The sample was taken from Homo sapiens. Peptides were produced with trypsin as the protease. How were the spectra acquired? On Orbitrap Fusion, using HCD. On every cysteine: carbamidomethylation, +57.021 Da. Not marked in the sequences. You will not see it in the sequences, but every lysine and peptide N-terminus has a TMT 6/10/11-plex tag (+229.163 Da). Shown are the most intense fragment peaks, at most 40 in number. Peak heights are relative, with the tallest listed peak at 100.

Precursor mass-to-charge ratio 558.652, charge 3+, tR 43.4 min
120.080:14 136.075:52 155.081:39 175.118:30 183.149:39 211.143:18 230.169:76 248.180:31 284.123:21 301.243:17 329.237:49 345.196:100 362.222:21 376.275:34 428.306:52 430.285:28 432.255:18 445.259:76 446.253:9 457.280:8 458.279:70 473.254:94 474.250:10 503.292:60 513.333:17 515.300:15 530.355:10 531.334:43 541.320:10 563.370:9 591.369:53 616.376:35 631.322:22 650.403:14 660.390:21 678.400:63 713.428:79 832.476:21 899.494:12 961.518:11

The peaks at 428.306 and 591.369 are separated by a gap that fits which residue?
Peak-to-peak difference 163.063; matches tyrosine (Y), residue mass 163.063.

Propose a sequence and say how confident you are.
VVYSPGEPLAGTVR, probability 99%

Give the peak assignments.
136.075 [imm. Y], 155.081 [internal-PG], 175.118 [y_1], 183.149 [internal-PL-CO], 211.143 [internal-PL], 230.169 [tag ion], 284.123 [internal-PGE], 301.243 [a_1], 329.237 [b_1], 428.306 [b_2], 432.255 [y_4], 503.292 [y_5], 563.370 [a_3], 591.369 [b_3], 616.376 [y_6], 650.403 [a_4], 660.390 [b_4-H2O], 678.400 [b_4], 713.428 [y_7], 832.476 [b_6], 899.494 [y_9], 961.518 [b_7]

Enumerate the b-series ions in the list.
b1, b2, b3, b4, b6 and b7.

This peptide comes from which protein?
Arrestin domain-containing protein 1 (ARRDC1, Q8N5I2), residues 16 to 29.

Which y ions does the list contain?
y1, y4, y5, y6, y7 and y9.